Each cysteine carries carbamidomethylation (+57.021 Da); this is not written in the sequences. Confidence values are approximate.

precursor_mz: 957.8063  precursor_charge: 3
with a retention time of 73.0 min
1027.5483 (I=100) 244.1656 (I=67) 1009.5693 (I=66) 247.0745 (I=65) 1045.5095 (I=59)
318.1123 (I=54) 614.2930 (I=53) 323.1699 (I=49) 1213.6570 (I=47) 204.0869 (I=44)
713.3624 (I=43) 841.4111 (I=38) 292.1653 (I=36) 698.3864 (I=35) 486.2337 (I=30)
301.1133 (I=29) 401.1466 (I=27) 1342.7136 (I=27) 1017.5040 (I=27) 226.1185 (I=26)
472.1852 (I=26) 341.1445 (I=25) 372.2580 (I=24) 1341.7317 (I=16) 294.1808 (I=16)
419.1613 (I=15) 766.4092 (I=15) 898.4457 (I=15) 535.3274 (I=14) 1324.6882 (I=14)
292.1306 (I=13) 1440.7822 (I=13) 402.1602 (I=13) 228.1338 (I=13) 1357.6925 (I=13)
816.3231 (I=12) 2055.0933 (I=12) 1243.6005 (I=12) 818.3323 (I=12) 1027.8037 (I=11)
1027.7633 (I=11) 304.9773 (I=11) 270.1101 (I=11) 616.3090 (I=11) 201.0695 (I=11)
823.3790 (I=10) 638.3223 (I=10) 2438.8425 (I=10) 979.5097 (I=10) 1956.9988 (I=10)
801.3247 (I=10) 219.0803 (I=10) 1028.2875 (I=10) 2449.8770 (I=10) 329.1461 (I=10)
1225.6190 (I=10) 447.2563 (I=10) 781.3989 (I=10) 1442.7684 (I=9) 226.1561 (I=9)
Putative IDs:
* MDATANDVPPQYQVQGFPTIYYKPK [almost certain]
Mods: none
Formula: C132H195N31O39S
Explained intensity: 69%
Backbone bonds with an ion: 13 of 24
Source protein: Protein disulfide-isomerase (DPMN_114495, A0A9D4QRL5)
Location: 419-443
Organism: Dreissena polymorpha
Residues whose order the peaks leave open: M1-D2, A5-V8, P10-Q13, G16-F17, P18-I20, P24-K25
Labelled peaks: a2 = 219.0803, int(PQ) = 226.1185, y2-H2O = 226.1561, int(QV) = 228.1338, y2 = 244.1656, b2 = 247.0745, int(QY) = 292.1306, int(YK) = 292.1653, int(VPP) = 294.1808, int(AND) = 301.1133, b3 = 318.1123, int(PPQ) = 323.1699, int(NDV) = 329.1461, y3 = 372.2580, b4-H2O = 401.1466, int(TAND) = 402.1602, b4 = 419.1613, b5-H2O = 472.1852, int(PPQY) = 486.2337, y4 = 535.3274, int(PPQYQ) = 614.2930, int(PQYQV) = 616.3090, int(PTIYY) = 638.3223, y5 = 698.3864, int(PPQYQV) = 713.3624, int(PTIYYK) = 766.4092, b8 = 818.3323, y8 = 1009.5693, y17++ = 1027.5483, y10 = 1213.6570, y11-NH3 = 1324.6882, y11 = 1341.7317, y12 = 1440.7822, y16 = 1956.9988

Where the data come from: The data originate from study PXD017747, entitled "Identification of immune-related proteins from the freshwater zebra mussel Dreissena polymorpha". The sample was taken from Dreissena polymorpha. Cleaved with trypsin. The mass spectrometer used for acquisition was Q Exactive HF.